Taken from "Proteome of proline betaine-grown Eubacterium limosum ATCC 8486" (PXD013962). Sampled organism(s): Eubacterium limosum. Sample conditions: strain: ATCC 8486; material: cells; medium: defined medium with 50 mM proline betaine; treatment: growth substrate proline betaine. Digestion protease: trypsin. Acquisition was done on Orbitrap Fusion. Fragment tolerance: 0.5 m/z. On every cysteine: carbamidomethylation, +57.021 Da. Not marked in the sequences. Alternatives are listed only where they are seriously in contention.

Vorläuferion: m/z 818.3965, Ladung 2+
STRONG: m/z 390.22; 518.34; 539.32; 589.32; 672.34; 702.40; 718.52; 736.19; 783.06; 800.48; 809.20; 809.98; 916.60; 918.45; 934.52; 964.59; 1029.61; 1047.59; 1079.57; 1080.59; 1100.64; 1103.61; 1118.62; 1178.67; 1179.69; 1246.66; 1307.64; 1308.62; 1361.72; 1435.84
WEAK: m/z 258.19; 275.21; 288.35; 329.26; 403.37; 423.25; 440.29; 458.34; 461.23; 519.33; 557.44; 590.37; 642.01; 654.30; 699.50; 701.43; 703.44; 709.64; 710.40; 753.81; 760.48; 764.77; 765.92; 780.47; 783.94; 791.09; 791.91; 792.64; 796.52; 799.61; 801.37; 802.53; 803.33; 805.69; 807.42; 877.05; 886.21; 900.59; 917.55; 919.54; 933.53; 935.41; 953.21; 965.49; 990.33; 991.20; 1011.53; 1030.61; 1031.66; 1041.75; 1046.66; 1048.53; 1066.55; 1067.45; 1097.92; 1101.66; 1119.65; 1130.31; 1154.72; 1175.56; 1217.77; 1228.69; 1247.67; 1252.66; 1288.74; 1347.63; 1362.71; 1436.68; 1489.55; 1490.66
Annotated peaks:
258.19,b3
275.21,y2
329.26,b4
390.22,y3
440.29,b5-H2O
458.34,b5
461.23,y4
518.34,y5
519.33,y5 isotope
539.32,b6-H2O
557.44,b6
589.32,y6
590.37,y6 isotope
672.34,b7
702.40,y7
703.44,y7 isotope
718.52,y14++
799.61,y8-H2O
800.48,y8-NH3
809.20,precursor-H2O++
934.52,b9
935.41,b9 isotope
964.59,y9
965.49,y9 isotope
1029.61,b10-H2O
1030.61,b10-H2O isotope
1047.59,b10
1048.53,b10 isotope
1079.57,y10
1080.59,y10 isotope
1100.64,b11-H2O
1101.66,b11-H2O isotope
1118.62,b11
1119.65,b11 isotope
1175.56,b12
1178.67,y11
1179.69,y11 isotope
1228.69,b13-H2O
1246.66,b13
1247.67,b13 isotope
1307.64,y12
1308.62,y12 isotope
1361.72,b14
1362.71,b14 isotope
1435.84,y14
1436.68,y14 isotope
Assignment: SIGAEVDFDIAGADQK, probability 99%
Chemical formula: C70H110N18O27; Mass error: -0.2 ppm; Intensity explained: 66%; Backbone bonds with an ion: 12 of 15; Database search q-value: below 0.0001; Source protein: Leucine--tRNA ligase (leuS, A0ABT5UUW2); Residues: 226-241; Taxon: Eubacterium limosum; Stretches of unproven order: S1-I2, F8-D9, Q15-K16